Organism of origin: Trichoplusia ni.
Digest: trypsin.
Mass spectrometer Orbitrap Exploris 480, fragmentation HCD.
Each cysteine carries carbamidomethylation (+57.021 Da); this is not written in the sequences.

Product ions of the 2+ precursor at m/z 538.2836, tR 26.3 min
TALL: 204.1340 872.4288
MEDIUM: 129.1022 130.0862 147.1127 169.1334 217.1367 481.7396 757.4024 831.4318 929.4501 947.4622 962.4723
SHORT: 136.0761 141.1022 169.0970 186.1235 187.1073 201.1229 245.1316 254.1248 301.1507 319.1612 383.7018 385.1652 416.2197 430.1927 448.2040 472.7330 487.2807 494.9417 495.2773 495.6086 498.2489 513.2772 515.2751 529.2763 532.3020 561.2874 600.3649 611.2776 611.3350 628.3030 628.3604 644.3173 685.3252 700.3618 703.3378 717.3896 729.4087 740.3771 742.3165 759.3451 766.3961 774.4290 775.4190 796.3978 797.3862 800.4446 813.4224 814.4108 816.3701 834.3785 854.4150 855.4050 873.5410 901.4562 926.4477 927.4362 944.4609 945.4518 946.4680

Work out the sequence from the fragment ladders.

Precursor record: m/z 538.2836 | charge 2+ | neutral mass 1074.553 Da.

y ions: C-terminus first, starting mass water plus a proton (19.018):
y1 147.1127: +128.0949 = K
y2 204.1340: +57.0213 = G
y3 319.1612: +115.0272 = D
y4 448.2040: +129.0428 = E
y5 561.2874: +113.0834 = L/I
y6 717.3896: +156.1022 = R
y7 831.4318: +114.0422 = N
y8 962.4723: +131.0405 = M
Going from the last y ion to the whole peptide (MH+): 113.09 = L/I

b series, read from the N-terminus, starting from a proton (1.007):
b2 245.1316: +244.1243 = maybe F + P, or L/I + M; order not shown
b4 515.2751: +270.1435 = maybe N + R; order not shown
b5 628.3604: +113.0853 = L/I
b6 757.4024: +129.0420 = E
b7 872.4288: +115.0264 = D
b8 929.4501: +57.0213 = G
The gap from the last b ion to the whole peptide (MH+, less water) is 128.10, which corresponds to K

So the match is IMNRIEDGK, and its mass works out to 1074.549 Da. The ladders do not distinguish L from I.

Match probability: 0.99
Explained peaks:
y1-18 129.1022
y1-17 130.0862
y1 147.1127
y2-18 186.1235
y2-17 187.1073
y2 204.1340
a2 217.1367
b2 245.1316
y3-18 301.1507
y3 319.1612
y7(2+) 416.2197
y4-18 430.1927
y4 448.2040
y8-18(2+) 472.7330
y8(2+) 481.7396
a4 487.2807
b4-17 498.2489
int. NRIE 513.2772
b4 515.2751
precursor-18(2+) 529.2763
y5 561.2874
a5 600.3649
b5-17 611.3350
b5 628.3604
y6-17 700.3618
y6 717.3896
a6 729.4087
b6-17 740.3771
b6 757.4024
y7-18 813.4224
y7-17 814.4108
y7 831.4318
b7-18 854.4150
b7-17 855.4050
b7 872.4288
a8 901.4562
b8 929.4501
y8-18 944.4609
y8-17 945.4518
y8 962.4723